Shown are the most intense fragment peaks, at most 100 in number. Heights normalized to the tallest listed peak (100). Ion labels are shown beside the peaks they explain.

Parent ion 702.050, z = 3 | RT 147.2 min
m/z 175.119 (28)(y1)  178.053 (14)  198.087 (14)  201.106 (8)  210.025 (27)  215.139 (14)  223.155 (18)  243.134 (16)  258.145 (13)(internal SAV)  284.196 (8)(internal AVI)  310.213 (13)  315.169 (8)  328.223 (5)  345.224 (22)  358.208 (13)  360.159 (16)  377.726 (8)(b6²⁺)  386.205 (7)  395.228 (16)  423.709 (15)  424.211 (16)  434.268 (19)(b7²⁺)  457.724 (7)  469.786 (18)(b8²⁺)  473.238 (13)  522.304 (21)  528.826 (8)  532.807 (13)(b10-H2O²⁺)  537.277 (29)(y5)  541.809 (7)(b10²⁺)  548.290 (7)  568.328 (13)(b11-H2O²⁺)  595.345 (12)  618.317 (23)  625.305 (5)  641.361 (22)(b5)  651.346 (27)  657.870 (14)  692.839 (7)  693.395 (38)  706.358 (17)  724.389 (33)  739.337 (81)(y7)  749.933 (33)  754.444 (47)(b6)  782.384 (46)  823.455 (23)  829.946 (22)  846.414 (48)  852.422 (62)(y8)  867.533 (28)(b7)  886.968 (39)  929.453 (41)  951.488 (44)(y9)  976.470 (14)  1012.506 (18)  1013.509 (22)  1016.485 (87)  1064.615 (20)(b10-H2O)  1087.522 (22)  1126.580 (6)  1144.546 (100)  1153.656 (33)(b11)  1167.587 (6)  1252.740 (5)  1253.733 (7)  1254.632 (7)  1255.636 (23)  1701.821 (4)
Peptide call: RIEELILAGSAVISDGTFGR (0.99)
Formula: C92H154N26O30
Intensity explained: 32%
Bonds covered: 10 of 19
Organism: Caenorhabditis elegans
Neutral mass: 2103.128 Da
Likely co-fragmented peptide: DAENLVRDVIEPMASDGLR, charge 3, m/z 700.68; its peaks: y3 345.224, y6 618.317, y8 846.414, b9 1012.506, b11 1254.632

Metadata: Sample from Caenorhabditis elegans. Recorded for this sample: material: whole worms; extract: tryptic digest of worm lysate. Digestion of the proteins employed trypsin. MS used: Q Exactive.